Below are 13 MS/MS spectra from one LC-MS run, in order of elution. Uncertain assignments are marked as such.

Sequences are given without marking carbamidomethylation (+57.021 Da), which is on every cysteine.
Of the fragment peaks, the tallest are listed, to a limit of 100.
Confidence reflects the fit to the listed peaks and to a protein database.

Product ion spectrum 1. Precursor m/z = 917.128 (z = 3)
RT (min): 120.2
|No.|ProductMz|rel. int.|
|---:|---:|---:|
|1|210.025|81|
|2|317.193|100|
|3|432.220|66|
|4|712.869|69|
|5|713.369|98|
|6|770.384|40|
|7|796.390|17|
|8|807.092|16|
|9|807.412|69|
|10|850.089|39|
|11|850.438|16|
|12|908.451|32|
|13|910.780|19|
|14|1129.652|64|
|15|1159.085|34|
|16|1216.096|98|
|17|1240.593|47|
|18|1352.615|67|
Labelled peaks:
- y3, 317.193
- y4, 432.220
- y13^2+, 712.869
- y13^2+ M+1, 713.369
- y14^2+, 770.384
- b7, 796.390
- p-NH3^3+, 910.780
- b22^2+, 1216.096
Peptide call: AEQPQELLLADDRRGNPTPVDDAAR picked at isotope +2
Reliability: about even, 60%

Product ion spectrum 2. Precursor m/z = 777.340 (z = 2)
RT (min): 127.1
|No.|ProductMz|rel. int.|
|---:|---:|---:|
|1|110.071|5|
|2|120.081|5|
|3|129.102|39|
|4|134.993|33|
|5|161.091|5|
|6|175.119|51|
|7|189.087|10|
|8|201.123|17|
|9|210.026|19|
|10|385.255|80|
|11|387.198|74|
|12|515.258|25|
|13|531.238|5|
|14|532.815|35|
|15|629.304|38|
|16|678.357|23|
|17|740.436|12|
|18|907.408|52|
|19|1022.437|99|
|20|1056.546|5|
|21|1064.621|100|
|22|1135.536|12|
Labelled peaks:
- imm. F, 120.081
- a2, 161.091
- y1, 175.119
- b2, 189.087
- y3, 387.198
- y5, 515.258
- b5, 531.238
- y6, 629.304
- y8, 907.408
- y9, 1022.437
Peptide call: TSDNLDMFNGAPDR picked at isotope +1
Reliability: almost certain, 99%

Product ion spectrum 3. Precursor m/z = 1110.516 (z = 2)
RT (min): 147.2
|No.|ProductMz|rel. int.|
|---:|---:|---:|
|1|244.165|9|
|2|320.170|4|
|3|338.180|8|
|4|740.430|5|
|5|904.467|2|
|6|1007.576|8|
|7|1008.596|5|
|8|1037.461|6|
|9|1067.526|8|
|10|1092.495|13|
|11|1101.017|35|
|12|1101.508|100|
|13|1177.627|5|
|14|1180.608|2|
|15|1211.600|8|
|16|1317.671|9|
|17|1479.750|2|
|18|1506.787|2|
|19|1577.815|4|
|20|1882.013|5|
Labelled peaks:
- y7, 904.467
- y16-NH3^2+, 1037.461
- y8, 1067.526
- p-H2O^2+, 1101.017
- p-NH3^2+, 1101.508
- y9, 1180.608
- y10, 1317.671
Peptide call: QWLDEDDHLYEETLREK picked at isotope +1
Reliability: highly likely, 85%

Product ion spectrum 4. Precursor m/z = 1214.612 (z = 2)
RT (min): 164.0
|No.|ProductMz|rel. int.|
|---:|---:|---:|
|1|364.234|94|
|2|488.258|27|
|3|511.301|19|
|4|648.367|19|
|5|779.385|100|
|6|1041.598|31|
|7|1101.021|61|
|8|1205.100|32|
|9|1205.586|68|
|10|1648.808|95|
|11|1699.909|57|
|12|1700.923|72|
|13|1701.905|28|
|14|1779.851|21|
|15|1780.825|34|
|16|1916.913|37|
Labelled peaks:
- b3, 364.234
- y4, 488.258
- b4, 511.301
- b5, 648.367
- y6, 779.385
- y19^2+, 1101.021
- p-H2O^2+, 1205.100
- p-NH3^2+, 1205.586
- b15, 1648.808
- y16, 1779.851
- y17, 1916.913
Peptide call: LLHFHMGSQIANLADYQHGFK picked at isotope +1
Reliability: highly likely, 90%

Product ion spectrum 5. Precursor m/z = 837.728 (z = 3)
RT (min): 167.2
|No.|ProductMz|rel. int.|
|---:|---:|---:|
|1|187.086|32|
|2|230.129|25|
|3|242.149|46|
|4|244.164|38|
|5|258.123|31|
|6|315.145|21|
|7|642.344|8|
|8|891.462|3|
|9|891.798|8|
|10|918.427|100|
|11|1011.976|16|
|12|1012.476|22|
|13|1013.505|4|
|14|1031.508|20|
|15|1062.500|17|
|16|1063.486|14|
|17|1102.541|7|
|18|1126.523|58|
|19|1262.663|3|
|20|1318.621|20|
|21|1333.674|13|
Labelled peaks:
- a2, 230.129
- y2, 244.164
- b2, 258.123
- b3, 315.145
- y18^2+, 1011.976
- y18^2+ M+1, 1012.476
- y19^2+, 1062.500
- y21^2+, 1126.523
- y11-H2O, 1333.674
Peptide call: AWGATGAEELDGREENITFSMPK picked at isotope +2
Reliability: about even, 60%

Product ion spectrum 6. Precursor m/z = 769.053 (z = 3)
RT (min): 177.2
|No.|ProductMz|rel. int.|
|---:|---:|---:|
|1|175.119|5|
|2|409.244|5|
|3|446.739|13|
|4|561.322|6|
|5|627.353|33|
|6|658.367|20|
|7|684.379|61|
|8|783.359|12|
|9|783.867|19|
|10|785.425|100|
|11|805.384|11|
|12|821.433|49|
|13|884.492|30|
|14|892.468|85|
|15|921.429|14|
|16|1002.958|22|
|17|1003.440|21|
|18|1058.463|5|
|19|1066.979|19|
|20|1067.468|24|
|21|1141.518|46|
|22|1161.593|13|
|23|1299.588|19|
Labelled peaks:
- y3, 409.244
- b8^2+, 446.739
- b6, 658.367
- b7, 821.433
- b8, 892.468
- y7, 921.429
- y8-NH3, 1067.468
- y9, 1141.518
- y11, 1299.588
Peptide call: RIMVGTYALSAGYYDAYYVK picked at isotope +1
Reliability: highly likely, 90%

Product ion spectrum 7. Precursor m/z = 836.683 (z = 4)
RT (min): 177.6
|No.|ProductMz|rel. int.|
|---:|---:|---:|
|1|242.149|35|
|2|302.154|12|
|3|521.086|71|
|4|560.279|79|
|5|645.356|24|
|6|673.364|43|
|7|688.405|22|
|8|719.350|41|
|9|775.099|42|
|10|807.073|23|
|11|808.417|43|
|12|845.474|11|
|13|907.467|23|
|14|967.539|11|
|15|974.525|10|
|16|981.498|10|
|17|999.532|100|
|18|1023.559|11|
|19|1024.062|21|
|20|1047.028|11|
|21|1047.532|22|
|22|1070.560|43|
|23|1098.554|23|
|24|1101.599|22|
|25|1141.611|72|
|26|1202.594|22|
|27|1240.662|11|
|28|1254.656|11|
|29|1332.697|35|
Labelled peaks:
- y5, 560.279
- y6, 673.364
- y8, 907.467
- b27^3+, 999.532
- b19^2+, 1023.559
- b19^2+ M+1, 1024.062
Peptide call: AKGIGVLITDHNVRETLDICETAYIVNDGR picked at isotope +1
Reliability: less likely, 35%
Next best: AKGIGVLITDHN[+0.9840]VRETLDICETAYIVNDGR [less likely, 15%]

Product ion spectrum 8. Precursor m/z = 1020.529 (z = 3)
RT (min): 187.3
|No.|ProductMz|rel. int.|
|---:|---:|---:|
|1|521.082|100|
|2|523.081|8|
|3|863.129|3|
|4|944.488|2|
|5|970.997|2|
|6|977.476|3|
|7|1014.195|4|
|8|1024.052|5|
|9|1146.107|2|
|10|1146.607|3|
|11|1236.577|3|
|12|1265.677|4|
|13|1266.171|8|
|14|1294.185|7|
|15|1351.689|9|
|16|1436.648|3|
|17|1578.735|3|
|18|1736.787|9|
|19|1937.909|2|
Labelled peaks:
- p-H2O^3+, 1014.195
- y20^2+, 1024.052
- y22^2+, 1146.107
- y22^2+ M+1, 1146.607
- y25^2+, 1265.677
- y25^2+ M+1, 1266.171
- y26^2+, 1294.185
- y27^2+, 1351.689
Peptide call: EVQDGPAAMIGLRPGDVISHLNNQAIGSAK picked at isotope +1
Reliability: about even, 40%
Next best: EVQDGPAAMIGLRPGDVISHLNNQAVASAK picked at isotope +1 [less likely, 15%]

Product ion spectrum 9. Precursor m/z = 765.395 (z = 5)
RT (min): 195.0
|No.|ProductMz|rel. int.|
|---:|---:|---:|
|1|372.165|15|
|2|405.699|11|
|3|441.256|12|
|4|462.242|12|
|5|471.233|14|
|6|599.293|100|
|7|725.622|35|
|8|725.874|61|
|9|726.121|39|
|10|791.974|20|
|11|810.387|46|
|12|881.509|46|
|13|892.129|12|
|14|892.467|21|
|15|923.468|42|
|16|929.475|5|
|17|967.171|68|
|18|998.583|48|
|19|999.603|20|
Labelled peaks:
- b3, 372.165
- b7^2+, 405.699
- b8^2+, 462.242
- b4, 471.233
- b5, 599.293
- y14^2+, 791.974
- b7, 810.387
- y24^3+, 892.129
- y24^3+ M+1, 892.467
- b8, 923.468
- y26^3+, 967.171
- y9, 998.583
Peptide call: SHFVQPNLPQFNDDGGDENKPFLVKPDSLLVNLK picked at isotope +1
Reliability: about even, 50%

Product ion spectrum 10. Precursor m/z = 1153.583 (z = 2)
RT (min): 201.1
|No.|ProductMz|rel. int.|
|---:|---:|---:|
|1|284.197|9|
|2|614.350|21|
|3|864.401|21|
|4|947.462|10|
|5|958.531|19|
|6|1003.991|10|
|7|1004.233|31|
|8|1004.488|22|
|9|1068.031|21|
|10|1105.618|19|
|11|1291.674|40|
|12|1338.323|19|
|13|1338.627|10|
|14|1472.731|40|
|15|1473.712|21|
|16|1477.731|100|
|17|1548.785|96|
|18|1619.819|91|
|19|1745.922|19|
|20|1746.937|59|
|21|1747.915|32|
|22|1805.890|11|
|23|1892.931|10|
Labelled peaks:
- b3, 284.197
- y6, 614.350
- y9, 958.531
- y19^2+, 1068.031
- y11, 1291.674
- y13, 1477.731
- y14, 1548.785
- y15, 1619.819
- y16, 1805.890
- y17, 1892.931
Peptide call: AVLESWAAGEWFTSRPAIADK picked at isotope +1
Reliability: almost certain, 99%

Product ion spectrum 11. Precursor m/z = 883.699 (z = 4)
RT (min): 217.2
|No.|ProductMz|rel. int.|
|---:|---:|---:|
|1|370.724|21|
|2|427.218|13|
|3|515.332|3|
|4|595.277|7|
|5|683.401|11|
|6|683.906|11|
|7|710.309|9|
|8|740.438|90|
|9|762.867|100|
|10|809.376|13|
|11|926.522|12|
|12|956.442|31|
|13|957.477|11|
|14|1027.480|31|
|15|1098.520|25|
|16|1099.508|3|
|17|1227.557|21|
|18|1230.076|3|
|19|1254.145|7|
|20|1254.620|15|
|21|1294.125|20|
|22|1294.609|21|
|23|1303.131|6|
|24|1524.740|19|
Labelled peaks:
- y7^2+, 370.724
- y5, 515.332
- y7, 740.438
- y8, 926.522
- b21-NH3^2+, 1230.076
- b22-NH3^2+, 1294.125
Peptide call: QGAQLLHFQPAGERPWLWCAEQWPQVGAIR picked at isotope +2
Reliability: about even, 50%
Next best: QGAQLLHFQPAGERPWLWCAEQ[+0.9840]WPQVGAIR picked at isotope +1 [less likely, 5%]

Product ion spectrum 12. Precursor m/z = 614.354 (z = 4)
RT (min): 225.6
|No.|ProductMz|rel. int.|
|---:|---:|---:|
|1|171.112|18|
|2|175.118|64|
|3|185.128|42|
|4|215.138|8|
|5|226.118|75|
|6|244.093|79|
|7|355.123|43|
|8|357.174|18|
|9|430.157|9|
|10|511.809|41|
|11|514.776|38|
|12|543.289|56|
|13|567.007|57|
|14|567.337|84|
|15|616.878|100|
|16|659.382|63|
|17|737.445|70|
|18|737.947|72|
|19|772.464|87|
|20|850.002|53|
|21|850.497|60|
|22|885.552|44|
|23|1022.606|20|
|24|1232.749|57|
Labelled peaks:
- b2, 171.112
- y1, 175.118
- PQ internal, 226.118
- EN internal, 244.093
- IEN internal, 357.174
- y9^2+, 511.809
- y16^3+, 567.007
- y16^3+ M+1, 567.337
- y11^2+, 616.878
- y6, 659.382
- y14^2+, 737.445
- y14^2+ M+1, 737.947
- y7, 772.464
- y16^2+, 850.002
- y16^2+ M+1, 850.497
- y8, 885.552
- y9, 1022.606
- y11, 1232.749
Peptide call: GIENELVPQAGLPLHLIQVSGLR picked at isotope +1
Reliability: highly likely, 90%

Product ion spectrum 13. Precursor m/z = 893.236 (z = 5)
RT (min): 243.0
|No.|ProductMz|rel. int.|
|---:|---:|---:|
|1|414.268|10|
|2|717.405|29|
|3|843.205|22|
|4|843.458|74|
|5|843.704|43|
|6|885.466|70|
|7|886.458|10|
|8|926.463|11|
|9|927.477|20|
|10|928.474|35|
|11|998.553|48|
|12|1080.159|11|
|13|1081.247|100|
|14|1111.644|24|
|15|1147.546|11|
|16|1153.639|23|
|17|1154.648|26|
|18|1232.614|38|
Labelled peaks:
- y6, 717.405
- b8, 885.466
- b16^2+, 927.477
- b9, 998.553
- b10, 1111.644
Peptide call: KLDVISNDILLEANEWGGHLAGMASEEM[+15.9949]DNAYQIPGRYPK picked at isotope +1
Reliability: less likely, 30%
Next best: KLDVISNDILLEANEWGGHLAGM[+15.9949]ASEEMDNAYQIPGRYPK picked at isotope +1 [less likely, 30%]

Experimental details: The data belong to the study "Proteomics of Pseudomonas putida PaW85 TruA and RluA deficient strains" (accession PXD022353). The specimen is from Pseudomonas putida KT2440. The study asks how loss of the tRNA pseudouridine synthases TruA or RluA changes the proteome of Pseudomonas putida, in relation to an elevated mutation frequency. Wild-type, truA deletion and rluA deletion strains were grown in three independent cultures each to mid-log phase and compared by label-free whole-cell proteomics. The sample: strain: PaW85 (KT2440 isogenic); material: whole cells; genotype: rluA deletion; medium: M9 glucose + casamino acids; time: mid-log phase. Protease for the digest: trypsin. What were the spectra measured on? LTQ Orbitrap XL.